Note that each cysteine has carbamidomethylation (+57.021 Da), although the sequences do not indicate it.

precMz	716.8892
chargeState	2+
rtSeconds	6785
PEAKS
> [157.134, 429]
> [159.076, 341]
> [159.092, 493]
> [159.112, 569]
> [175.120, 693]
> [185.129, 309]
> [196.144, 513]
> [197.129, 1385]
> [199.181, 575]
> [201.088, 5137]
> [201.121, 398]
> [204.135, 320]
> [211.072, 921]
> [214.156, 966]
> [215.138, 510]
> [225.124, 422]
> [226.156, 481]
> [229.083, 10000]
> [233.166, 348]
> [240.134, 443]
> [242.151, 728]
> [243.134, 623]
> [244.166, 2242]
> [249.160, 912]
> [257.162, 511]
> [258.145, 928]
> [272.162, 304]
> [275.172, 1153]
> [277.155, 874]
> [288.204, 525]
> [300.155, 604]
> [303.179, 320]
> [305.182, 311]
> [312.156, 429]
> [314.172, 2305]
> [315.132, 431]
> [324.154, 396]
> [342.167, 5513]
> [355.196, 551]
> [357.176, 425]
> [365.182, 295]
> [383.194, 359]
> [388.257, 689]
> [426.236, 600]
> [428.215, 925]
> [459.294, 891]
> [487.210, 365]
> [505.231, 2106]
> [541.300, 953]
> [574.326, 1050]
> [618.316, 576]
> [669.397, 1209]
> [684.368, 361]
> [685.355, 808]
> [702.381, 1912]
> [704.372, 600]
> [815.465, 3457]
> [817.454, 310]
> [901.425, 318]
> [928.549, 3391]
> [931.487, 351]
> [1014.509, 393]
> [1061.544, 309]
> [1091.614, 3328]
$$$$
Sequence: [+42.0106]-DALYLIQDAIQK
Est. probability: 85%
Other candidates: none found
Monoisotopic mass: 1431.7609 Da
Precursor error: +2.0 ppm
Cleavages seen: 9 of 11
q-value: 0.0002
Observed mass: 1431.764 Da
Stretches of unproven order: D1-A2, Q11-K12
Identified fragments: 157.134 internal AL-CO, 185.129 internal AL, 201.088 a_2+, 211.072 b_2-H2O+, 214.156 internal IQ-CO, 229.083 b_2+, 242.151 internal IQ, 249.160 internal LY-CO, 257.162 y_2-H2O+, 258.145 y_2-NH3+, 275.172 y_2+, 277.155 internal LY, 300.155 internal DAI, 314.172 a_3+, 315.132 internal QDA, 324.154 b_3-H2O+, 342.167 b_3+, 357.176 internal IQD, 388.257 y_3+, 428.215 internal IQDA, 459.294 y_4+, 505.231 b_4+, 574.326 y_5+, 618.316 b_5+, 684.368 y_6-H2O+, 685.355 y_6-NH3+, 702.381 y_6+, 815.465 y_7+, 928.549 y_8+, 1091.614 y_9+

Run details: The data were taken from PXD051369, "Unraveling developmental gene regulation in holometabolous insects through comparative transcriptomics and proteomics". Derived from Bombyx mori. Sample details: material: whole animal; time: pupa, day 3 post-pupation; stage: pupa. Protein cleavage by trypsin. The fragmentation method was HCD, and the measurements were made on Orbitrap Exploris 480.